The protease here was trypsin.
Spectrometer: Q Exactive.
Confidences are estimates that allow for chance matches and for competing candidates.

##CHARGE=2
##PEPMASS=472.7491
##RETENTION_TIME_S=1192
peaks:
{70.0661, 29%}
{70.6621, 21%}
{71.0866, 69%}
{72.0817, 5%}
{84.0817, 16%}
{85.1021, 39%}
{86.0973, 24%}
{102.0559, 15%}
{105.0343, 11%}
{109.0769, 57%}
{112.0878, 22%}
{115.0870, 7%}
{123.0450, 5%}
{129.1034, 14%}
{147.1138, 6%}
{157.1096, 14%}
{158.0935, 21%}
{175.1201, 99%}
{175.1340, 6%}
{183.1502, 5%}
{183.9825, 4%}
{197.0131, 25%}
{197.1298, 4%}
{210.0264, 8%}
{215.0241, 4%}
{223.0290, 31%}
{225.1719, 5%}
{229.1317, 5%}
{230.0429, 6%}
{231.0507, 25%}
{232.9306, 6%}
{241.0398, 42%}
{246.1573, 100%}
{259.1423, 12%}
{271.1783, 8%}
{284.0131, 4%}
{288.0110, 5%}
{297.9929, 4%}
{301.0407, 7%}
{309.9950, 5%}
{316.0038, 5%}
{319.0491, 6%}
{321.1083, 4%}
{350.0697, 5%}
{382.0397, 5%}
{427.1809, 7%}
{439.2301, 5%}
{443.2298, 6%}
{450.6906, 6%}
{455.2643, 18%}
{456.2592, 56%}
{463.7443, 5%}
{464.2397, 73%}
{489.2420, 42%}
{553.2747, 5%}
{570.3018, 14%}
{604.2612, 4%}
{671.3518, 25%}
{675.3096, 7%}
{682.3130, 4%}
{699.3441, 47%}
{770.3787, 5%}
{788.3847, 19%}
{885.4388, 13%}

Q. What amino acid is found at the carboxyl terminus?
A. Arginine, R.

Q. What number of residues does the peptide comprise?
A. Peptide length = 8 residues.

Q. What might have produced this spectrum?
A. RLADNEAR (confidence 0.99)

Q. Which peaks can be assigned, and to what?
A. [(175.1201, "y1"), (246.1573, "y2"), (489.2420, "y4"), (604.2612, "y5"), (675.3096, "y6"), (788.3847, "y7"), (456.2592, "b4"), (570.3018, "b5"), (699.3441, "b6"), (770.3787, "b7"), (157.1096, "y1-H2O"), (158.0935, "y1-NH3"), (229.1317, "y2-NH3"), (439.2301, "b4-NH3"), (553.2747, "b5-NH3"), (682.3130, "b6-NH3"), (671.3518, "a6"), (463.7443, "prec-H2O++"), (464.2397, "prec-NH3++"), (86.0973, "imm. L/I"), (102.0559, "imm. E"), (112.0878, "imm. R-NH3")]